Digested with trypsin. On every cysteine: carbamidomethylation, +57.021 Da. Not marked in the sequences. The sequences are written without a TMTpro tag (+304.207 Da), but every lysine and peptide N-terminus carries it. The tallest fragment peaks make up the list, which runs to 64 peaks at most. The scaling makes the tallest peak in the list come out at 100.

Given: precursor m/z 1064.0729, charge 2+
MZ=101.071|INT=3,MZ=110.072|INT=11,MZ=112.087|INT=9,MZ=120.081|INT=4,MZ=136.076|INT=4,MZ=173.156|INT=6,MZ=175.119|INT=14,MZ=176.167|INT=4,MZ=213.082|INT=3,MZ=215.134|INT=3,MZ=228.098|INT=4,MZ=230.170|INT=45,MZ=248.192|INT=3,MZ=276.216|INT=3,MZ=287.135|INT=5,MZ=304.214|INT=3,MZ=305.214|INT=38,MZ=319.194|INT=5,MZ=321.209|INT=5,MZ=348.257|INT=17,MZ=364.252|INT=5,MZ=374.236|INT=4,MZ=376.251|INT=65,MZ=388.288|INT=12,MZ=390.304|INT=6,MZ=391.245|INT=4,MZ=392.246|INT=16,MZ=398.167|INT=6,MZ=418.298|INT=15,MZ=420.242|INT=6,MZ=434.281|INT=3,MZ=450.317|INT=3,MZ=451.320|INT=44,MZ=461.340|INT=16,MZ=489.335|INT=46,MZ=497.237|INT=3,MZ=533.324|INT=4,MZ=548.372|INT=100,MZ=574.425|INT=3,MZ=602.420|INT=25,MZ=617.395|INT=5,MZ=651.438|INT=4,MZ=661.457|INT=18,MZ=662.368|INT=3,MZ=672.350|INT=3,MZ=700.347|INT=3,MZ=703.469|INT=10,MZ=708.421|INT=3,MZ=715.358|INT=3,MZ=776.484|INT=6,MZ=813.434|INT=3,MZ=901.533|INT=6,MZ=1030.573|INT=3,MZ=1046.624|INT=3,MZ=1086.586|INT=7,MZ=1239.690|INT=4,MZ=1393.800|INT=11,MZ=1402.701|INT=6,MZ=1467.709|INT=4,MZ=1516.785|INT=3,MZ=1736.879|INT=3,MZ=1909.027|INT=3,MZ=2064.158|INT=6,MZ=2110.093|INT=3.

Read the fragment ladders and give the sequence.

Precursor (2+) at m/z 1064.0729: neutral mass 2126.131 Da.

y ladder, starting at 19.018 for water plus a proton, read from the C-terminus:
y1 451.320: +432.302 = K(+304.21)
y2 548.372: +97.052 = P
y3 661.457: +113.085 = L/I
y4 776.484: +115.027 = D
The whole peptide (MH+) lies 1350.65 above the last y ion, matching residues not identified by this step

In the b series, reading runs from the N-terminus and begins at a proton (1.007):
b1 376.251: +375.244 = A with the terminal +304.21
b2 489.335: +113.084 = L/I
b3 602.420: +113.085 = L/I
b4 703.469: +101.049 = T

Across the two ladders, b 703.469 to the complement of y 776.484: 648.19 = residues not identified by this step

These singly charged ions give only part of the sequence: ALLT<gap 648.19>DLPK. L stands for leucine or isoleucine, which have the same mass.

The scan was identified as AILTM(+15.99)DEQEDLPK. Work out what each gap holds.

648.19 = M(+15.99)DEQE (calculated 648.206)
Calculated mass 2126.143 Da; observed 2126.131 Da.

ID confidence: 90%
Interpreted peaks: {"y1": 451.320, "y2": 548.372, "y3": 661.457, "y4": 776.484, "b1": 376.251, "b2": 489.335, "b3": 602.420, "b4": 703.469, "b6-64": 901.533, "b7-64": 1030.573, "b10-64": 1402.701, "a1": 348.257, "a2": 461.340, "a3": 574.425, "imm. Q": 101.071, "whole tag": 305.214}